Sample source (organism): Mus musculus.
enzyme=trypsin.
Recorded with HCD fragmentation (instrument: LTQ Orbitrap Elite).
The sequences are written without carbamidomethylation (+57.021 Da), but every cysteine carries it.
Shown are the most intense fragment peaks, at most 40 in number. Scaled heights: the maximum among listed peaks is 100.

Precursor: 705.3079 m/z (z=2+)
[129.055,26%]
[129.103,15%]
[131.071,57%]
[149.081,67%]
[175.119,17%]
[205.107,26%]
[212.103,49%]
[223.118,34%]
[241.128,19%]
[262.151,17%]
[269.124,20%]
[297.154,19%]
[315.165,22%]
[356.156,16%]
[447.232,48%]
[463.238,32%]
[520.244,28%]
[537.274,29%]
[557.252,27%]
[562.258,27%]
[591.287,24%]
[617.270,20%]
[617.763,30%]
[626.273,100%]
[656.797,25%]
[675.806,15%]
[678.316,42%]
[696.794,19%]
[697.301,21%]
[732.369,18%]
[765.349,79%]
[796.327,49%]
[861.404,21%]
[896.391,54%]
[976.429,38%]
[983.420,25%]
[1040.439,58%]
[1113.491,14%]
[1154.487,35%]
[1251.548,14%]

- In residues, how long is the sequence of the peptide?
  It contains 15 residues.

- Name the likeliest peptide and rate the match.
  1. ASPNGSMSSAGNSSR - almost certain, 99%

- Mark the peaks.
  - 175.12: y1
- 212.10: int PN
- 262.15: y2
- 269.12: int PNG
- 356.16: int SPNG
- 520.24: y5
- 591.29: y6
- 617.27: y13-H2O++
- 617.76: y13-NH3++
- 626.27: y13++
- 678.32: y7
- 696.79: prec-NH3++
- 697.30: prec-NH3++ 13C
- 765.35: y8
- 896.39: y9
- 983.42: y10
- 1040.44: y11
- 1154.49: y12
- 1251.55: y13

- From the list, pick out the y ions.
  y1, y2, y5, y6, y7, y8, y9, y10, y11, y12 and y13.

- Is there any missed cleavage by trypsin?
  Zero missed sites.

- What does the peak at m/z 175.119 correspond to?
  The peak at m/z 175.119 is the ion y1, which here means the last residue (R), charge 1+.

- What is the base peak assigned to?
  m/z 626.273 is labelled y13++, which refers to the last 13 residues (PNGSMSSAGNSSR), charge 2+.